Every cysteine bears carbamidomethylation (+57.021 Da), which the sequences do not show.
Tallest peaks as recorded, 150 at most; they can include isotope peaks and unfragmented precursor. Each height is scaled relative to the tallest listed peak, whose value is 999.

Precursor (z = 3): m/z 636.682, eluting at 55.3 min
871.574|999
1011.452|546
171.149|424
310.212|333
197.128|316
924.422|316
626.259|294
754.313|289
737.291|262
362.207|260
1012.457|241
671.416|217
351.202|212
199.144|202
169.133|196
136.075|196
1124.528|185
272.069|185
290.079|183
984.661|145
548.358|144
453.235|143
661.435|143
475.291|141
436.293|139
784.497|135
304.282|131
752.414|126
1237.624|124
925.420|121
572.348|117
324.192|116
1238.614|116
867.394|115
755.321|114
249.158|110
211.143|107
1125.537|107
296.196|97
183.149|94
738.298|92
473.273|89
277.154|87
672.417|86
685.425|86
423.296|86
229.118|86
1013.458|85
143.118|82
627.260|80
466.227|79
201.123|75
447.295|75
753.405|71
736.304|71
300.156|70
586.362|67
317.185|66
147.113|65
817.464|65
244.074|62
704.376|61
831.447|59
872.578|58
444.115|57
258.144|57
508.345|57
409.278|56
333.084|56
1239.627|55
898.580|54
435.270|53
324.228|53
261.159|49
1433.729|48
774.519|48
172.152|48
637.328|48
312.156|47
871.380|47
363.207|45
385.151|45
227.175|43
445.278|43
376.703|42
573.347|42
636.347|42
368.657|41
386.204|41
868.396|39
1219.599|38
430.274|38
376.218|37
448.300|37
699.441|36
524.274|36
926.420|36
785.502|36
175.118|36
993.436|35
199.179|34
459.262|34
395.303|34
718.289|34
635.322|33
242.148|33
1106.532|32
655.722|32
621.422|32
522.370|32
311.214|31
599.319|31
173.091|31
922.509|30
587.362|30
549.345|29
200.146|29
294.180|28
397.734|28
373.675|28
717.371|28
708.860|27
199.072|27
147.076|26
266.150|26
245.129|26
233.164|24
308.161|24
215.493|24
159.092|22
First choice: VVYLPVLLSGIQCDGFK, very strong, 99%
Molecular formula: C89H142N20O24S; Monoisotopic mass: 1907.0227 Da; Matched intensity: 59%; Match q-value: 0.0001; Species: Toxoplasma gondii; Order not fixed by the main ion series: none
Ion assignments:
ion	m/z
imm Y	136.075
y1	147.113
PV-CO internal	169.133
a2	171.149
a2 M+1	172.152
LP-CO internal	183.149
PV internal	197.128
b2	199.144
LL-CO internal	199.179
b2 M+1	200.146
LS internal	201.123
LP internal	211.143
LL internal	227.175
IQ internal	242.148
LSG internal	258.144
y2-NH3	277.154
y2	294.180
LPV internal	310.212
LPV internal M+1	311.214
CDG internal	333.084
y3	351.202
b3	362.207
b3 M+1	363.207
y6-H2O++	368.657
SGIQ internal	386.204
LPVL internal	423.296
a4	447.295
a4 M+1	448.300
y4	466.227
VYLP internal	473.273
b4	475.291
b5	572.348
b5 M+1	573.347
y5	626.259
y5 M+1	627.260
b6	671.416
b6 M+1	672.417
y13-NH3++	708.860
y13++	717.371
y6-H2O	736.304
y6-NH3	737.291
y6-NH3 M+1	738.298
y6	754.313
y6 M+1	755.321
b7	784.497
b7 M+1	785.502
y7	867.394
y7 M+1	868.396
y8	924.422
y8 M+1	925.420
y8 M+2	926.420
y9-H2O	993.436
y9	1011.452
y9 M+1	1012.457
y9 M+2	1013.458
y10-H2O	1106.532
y10	1124.528
y10 M+1	1125.537
y11-H2O	1219.599
y11	1237.624
y13	1433.729

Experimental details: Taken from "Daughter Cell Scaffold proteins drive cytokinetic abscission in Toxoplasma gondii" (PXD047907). Derived from Toxoplasma gondii GT1. Sample conditions: material: tachyzoites. The protein sample was treated with trypsin for digestion. Instrument: Q Exactive.